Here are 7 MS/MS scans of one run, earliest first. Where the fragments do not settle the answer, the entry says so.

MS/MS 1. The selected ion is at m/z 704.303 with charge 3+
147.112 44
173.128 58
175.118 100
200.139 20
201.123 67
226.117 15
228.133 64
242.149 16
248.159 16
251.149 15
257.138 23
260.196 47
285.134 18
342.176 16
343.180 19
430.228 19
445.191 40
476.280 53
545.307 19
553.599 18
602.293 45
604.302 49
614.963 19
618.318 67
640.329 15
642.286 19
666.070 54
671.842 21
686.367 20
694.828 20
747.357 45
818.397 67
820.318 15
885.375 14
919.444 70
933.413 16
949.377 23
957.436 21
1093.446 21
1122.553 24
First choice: RM[+15.9949]QN[+0.9840]DSAENETAEGEEKR - 0.30; else RM[+15.9949]Q[+0.9840]NDSAENETAEGEEKR - 0.10
Too few site-determining ions to place the modification firmly.
Measured neutral mass: 2109.887 Da
Assignments (first sequence): [(175.118, "y1"), (618.318, "y5"), (747.357, "y6"), (818.397, "y7"), (820.318, "b7"), (919.444, "y8")]

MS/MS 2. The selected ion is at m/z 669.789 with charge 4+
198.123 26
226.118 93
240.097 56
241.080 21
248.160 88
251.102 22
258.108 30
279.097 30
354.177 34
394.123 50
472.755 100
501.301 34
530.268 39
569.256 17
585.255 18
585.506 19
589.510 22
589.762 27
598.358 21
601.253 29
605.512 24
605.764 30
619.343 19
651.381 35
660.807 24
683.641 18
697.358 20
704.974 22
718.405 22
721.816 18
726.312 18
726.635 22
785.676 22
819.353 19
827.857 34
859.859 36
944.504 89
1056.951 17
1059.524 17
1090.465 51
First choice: EQPQQTVM[+15.9949]PDHSQSASHM[+31.9898]ETTMK - 0.25; else EQPQQTVM[+15.9949]PDHSQSASHMETTM[+31.9898]K - 0.10
Too few site-determining ions to place the modification firmly.
Measured neutral mass: 2675.127 Da
Assignments (first sequence): [(240.097, "b2-18"), (241.080, "b2-17"), (258.108, "b2"), (605.512, "y21^4"), (605.764, "y21^4 iso1"), (859.859, "y15^2")]

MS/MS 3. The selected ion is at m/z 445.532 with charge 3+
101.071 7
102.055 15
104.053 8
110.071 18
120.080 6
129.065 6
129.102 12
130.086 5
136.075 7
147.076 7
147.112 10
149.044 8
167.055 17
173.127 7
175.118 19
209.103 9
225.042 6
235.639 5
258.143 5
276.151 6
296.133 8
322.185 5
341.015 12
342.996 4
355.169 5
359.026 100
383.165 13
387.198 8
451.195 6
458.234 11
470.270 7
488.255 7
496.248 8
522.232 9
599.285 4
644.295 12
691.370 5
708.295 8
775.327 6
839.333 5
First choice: SSAHIMGEAM[+15.9949]ER - 0.99
Formula: C52H87N17O20S2
Bond coverage: 6 of 11
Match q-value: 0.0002
Species: Mus musculus
Measured neutral mass: 1333.574 Da
Specificity: one end was not made by the enzyme
Assignments: [(102.055, "imm(E)"), (104.053, "imm(M)"), (110.071, "imm(H)"), (147.076, "a2"), (175.118, "y1"), (296.133, "internal-SAH"), (322.185, "internal-AHI"), (355.169, "a4"), (383.165, "b4"), (387.198, "y3-64"), (451.195, "y3"), (458.234, "y4-64"), (496.248, "b5"), (522.232, "y4"), (644.295, "y6-64"), (708.295, "y6"), (839.333, "y7")]

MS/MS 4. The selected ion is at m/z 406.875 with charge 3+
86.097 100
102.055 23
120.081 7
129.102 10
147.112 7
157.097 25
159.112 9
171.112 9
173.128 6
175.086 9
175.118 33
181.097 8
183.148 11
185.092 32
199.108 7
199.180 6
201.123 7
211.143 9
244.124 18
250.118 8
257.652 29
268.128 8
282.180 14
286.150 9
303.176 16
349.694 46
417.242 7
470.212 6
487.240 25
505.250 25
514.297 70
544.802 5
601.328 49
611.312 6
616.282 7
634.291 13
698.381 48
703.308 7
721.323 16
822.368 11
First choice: unidentified
Measured neutral mass: 1217.603 Da

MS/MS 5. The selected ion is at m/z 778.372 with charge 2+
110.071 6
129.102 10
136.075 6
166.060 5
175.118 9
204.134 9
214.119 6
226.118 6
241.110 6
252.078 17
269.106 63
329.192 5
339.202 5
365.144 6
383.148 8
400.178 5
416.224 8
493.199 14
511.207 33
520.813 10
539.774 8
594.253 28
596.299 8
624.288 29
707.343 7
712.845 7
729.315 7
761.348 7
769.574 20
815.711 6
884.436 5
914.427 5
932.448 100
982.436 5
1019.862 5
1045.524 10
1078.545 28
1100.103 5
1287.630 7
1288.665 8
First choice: unidentified
Measured neutral mass: 1554.729 Da

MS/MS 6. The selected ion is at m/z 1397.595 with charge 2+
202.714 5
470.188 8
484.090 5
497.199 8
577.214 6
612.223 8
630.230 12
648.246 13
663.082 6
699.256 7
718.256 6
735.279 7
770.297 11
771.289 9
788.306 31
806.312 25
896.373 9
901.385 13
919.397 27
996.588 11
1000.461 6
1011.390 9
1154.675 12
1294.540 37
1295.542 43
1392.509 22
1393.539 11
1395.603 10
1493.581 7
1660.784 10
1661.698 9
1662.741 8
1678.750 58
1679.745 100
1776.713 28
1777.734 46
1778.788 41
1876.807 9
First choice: DSASDTASAIVPSVTPSVDSDDESFS[+79.9663]K - 0.40; else DSASDTASAIVPSVTPSVDSDDES[+79.9663]FSK - 0.35; else DSASDTASAIVPSVTPSVDS[+79.9663]DDESFSK - 0.15
Too few site-determining ions to place the modification firmly.
Species: Mus musculus
Measured neutral mass: 2793.175 Da
Assignments (first sequence): [(577.214, "b6"), (630.230, "b7-18"), (648.246, "b7"), (735.279, "b8"), (788.306, "b9-18"), (806.312, "b9"), (896.373, "y8-98"), (901.385, "b10-18"), (919.397, "b10"), (1000.461, "b11-18"), (1011.390, "y9-98"), (1294.540, "y12-98"), (1295.542, "y12-98 iso1"), (1392.509, "y12"), (1395.603, "y13-98"), (1493.581, "y13"), (1678.750, "y16-98"), (1679.745, "y16-98 iso1"), (1776.713, "y16")]

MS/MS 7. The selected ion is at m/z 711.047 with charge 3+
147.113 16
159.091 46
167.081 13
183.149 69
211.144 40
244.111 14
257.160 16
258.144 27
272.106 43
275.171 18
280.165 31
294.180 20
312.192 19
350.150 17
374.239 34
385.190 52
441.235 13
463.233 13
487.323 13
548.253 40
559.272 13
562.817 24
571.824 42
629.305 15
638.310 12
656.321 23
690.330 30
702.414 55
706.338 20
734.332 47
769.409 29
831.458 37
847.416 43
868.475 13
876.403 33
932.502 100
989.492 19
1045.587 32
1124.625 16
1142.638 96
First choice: AAPC[+71.0371]IYWLPLTESQIVQK - 0.70
Measured neutral mass: 2130.119 Da
Assignments: [(147.113, "y1"), (159.091, "imm(W)"), (183.149, "internal-LP-28"), (211.144, "internal-LP"), (244.111, "internal-PC[+71.0371]-28"), (257.160, "y2-18"), (258.144, "y2-17"), (272.106, "internal-PC[+71.0371]"), (275.171, "y2"), (294.180, "internal-PLT-18"), (312.192, "internal-PLT"), (350.150, "internal-YW"), (374.239, "y3"), (385.190, "internal-PC[+71.0371]I"), (441.235, "internal-PLTE"), (463.233, "internal-IYW"), (487.323, "y4"), (548.253, "internal-PC[+71.0371]IY"), (562.817, "y10-18^2"), (571.824, "y10^2"), (656.321, "internal-PLTESQ"), (690.330, "b6"), (702.414, "y6"), (734.332, "internal-PC[+71.0371]IYW"), (831.458, "y7"), (847.416, "internal-PC[+71.0371]IYWL"), (876.403, "b7"), (932.502, "y8"), (989.492, "b8"), (1045.587, "y9"), (1124.625, "y10-18"), (1142.638, "y10")]

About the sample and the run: The biological material was derived from Mus musculus. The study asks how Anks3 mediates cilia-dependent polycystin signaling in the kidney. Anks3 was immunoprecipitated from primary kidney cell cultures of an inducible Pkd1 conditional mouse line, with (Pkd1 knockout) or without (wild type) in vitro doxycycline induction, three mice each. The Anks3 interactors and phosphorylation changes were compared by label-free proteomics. Experimental condition: strain: Pkd1 flox/flox; Pax8rtTA; TetOCre; material: primary kidney cell culture; extract: anti-Anks3 immunoprecipitate, 75 kDa gel band. The digestion used trypsin. These spectra were measured on Q Exactive Plus.